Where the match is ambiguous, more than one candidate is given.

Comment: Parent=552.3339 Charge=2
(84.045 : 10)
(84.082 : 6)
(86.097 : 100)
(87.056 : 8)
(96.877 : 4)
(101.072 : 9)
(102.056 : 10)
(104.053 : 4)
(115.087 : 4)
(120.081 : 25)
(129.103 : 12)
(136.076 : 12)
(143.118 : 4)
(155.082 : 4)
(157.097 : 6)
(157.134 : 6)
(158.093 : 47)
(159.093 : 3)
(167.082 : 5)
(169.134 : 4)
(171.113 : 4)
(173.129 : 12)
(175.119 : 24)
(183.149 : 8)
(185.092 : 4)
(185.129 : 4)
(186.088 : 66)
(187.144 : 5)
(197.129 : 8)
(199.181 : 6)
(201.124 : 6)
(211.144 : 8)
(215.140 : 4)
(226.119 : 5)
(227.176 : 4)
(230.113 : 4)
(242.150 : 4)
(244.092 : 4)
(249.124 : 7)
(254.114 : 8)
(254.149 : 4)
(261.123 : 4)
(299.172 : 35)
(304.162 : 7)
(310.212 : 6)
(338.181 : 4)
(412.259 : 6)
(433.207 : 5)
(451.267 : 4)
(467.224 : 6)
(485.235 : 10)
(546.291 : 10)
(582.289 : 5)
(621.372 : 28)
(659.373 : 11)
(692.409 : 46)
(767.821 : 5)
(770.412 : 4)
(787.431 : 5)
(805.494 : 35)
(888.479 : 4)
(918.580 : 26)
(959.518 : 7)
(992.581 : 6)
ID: [Carbamidomethyl]-GALLAGLIYR [0.70]
Fragment annotation:
mz,ion
86.097,Imm-L/I
186.088,b2
158.093,a2
692.409,y6
299.172,b3
805.494,y7
621.372,y5
918.580,y8
175.119,y1
136.076,Imm-Y
87.056,a1
412.259,b4
199.181,internal LL-CO
157.134,internal AL-CO
185.129,internal AL
451.267,y3
227.176,internal LL
242.150,internal LAG
143.118,internal GL-CO
338.181,y2
171.113,internal GL

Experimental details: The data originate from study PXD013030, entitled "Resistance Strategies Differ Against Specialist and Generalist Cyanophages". Experimental condition: organism: Synechococcus; treatment: cyanophage infection. Protein digestion was performed with trypsin. The fragmentation method was HCD, and the measurements were made on Q Exactive.